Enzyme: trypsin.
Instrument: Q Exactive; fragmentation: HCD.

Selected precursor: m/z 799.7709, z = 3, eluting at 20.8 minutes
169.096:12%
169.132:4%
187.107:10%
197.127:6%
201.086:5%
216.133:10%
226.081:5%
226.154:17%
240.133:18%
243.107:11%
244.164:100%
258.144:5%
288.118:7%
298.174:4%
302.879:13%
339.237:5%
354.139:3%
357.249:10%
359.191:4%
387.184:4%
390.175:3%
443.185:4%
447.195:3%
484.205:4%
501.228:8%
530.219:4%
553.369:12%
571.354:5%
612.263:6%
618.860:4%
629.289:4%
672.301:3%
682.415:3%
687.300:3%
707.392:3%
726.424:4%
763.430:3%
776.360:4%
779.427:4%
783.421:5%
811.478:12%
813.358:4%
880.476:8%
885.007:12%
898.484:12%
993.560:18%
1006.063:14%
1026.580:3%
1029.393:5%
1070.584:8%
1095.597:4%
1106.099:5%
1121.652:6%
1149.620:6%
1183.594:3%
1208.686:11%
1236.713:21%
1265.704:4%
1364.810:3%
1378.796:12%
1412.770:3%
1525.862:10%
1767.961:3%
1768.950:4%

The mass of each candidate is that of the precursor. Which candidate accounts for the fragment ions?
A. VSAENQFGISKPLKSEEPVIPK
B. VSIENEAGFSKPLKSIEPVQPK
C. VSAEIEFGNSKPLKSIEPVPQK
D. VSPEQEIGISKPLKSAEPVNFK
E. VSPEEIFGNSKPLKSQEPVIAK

A, sequence VSAENQFGISKPLKSEEPVIPK. How many b and y ions match? 22 for A, 5 for B, 10 for C, 3 for D and 3 for E.

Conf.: confident, 99%
Ion assignments: y2 (244.164); y3 (357.249); y5 (553.369); y6 (682.415); y8 (898.484); y9 (1026.580); y11 (1236.713); y11++ (618.860); y12 (1364.810); y13++ (726.424); y15++ (811.478); y16++ (885.007); y18++ (1006.063); y19++ (1070.584); y20++ (1106.099); y21++ (1149.620); b2 (187.107); b3 (258.144); b4 (387.184); b5 (501.228); b6 (629.289); b7 (776.360); y2-H2O (226.154); y3-H2O (339.237); y8-H2O (880.476); y10-H2O (1121.652); b2-H2O (169.096); b3-H2O (240.133); b5-NH3 (484.205); b6-NH3 (612.263); a4 (359.191); internal PV-CO (169.132); internal PV (197.127); internal AE (201.086); internal SK (216.133); internal NQ (243.107); internal SAE (288.118); internal NQF (390.175); internal AENQ (443.185); internal NQFG (447.195)